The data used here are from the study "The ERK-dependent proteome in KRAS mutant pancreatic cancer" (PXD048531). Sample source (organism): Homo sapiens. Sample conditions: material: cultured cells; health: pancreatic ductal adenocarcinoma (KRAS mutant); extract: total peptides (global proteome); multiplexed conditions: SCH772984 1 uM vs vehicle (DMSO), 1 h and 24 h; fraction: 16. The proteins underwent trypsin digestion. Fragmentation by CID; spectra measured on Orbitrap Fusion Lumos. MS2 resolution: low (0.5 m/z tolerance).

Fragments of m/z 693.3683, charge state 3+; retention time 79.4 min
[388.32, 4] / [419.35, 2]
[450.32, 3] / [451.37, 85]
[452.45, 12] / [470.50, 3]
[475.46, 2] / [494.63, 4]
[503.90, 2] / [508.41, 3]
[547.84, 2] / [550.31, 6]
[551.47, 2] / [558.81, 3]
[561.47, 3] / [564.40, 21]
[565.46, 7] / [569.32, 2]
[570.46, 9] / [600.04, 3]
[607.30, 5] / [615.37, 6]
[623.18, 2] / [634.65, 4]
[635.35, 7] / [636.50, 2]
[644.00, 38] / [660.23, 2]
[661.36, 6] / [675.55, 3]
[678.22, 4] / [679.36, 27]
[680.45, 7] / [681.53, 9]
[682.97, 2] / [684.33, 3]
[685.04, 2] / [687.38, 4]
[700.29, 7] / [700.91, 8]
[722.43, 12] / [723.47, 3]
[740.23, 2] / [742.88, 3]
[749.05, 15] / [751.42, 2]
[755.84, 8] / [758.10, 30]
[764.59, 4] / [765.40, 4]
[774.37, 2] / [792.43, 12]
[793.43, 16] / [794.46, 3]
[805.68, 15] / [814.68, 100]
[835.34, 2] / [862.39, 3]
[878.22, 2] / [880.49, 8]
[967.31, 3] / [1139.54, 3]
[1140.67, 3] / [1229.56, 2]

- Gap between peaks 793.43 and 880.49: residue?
  Observed 87.06, residue mass 87.03, matched to serine (S).

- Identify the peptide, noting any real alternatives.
  1. [+304.2071]-NSSEASSGDFLDLK[+304.2071]	99%

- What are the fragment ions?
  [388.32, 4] [n/a] / [419.35, 2] [b1]
[450.32, 3] [n/a] / [451.37, 85] [y1]
[452.45, 12] [y1 M+1] / [470.50, 3] [n/a]
[475.46, 2] [n/a] / [494.63, 4] [n/a]
[503.90, 2] [n/a] / [508.41, 3] [n/a]
[547.84, 2] [n/a] / [550.31, 6] [n/a]
[551.47, 2] [n/a] / [558.81, 3] [n/a]
[561.47, 3] [n/a] / [564.40, 21] [y2]
[565.46, 7] [y2 M+1] / [569.32, 2] [n/a]
[570.46, 9] [b9++] / [600.04, 3] [y8++]
[607.30, 5] [n/a] / [615.37, 6] [n/a]
[623.18, 2] [n/a] / [634.65, 4] [n/a]
[635.35, 7] [n/a] / [636.50, 2] [n/a]
[644.00, 38] [b10++] / [660.23, 2] [n/a]
[661.36, 6] [n/a] / [675.55, 3] [n/a]
[678.22, 4] [n/a] / [679.36, 27] [y10++ or y3]
[680.45, 7] [n/a] / [681.53, 9] [n/a]
[682.97, 2] [n/a] / [684.33, 3] [n/a]
[685.04, 2] [n/a] / [687.38, 4] [n/a]
[700.29, 7] [n/a] / [700.91, 8] [n/a]
[722.43, 12] [b4] / [723.47, 3] [b4 M+1]
[740.23, 2] [n/a] / [742.88, 3] [n/a]
[749.05, 15] [b12-H2O++] / [751.42, 2] [n/a]
[755.84, 8] [n/a] / [758.10, 30] [b12++]
[764.59, 4] [n/a] / [765.40, 4] [n/a]
[774.37, 2] [n/a] / [792.43, 12] [y4]
[793.43, 16] [b5] / [794.46, 3] [b5 M+1]
[805.68, 15] [b13-H2O++] / [814.68, 100] [b13++]
[835.34, 2] [n/a] / [862.39, 3] [n/a]
[878.22, 2] [n/a] / [880.49, 8] [b6]
[967.31, 3] [n/a] / [1139.54, 3] [b9]
[1140.67, 3] [b9 M+1] / [1229.56, 2] [n/a]

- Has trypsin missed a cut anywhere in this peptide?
  The peptide contains none.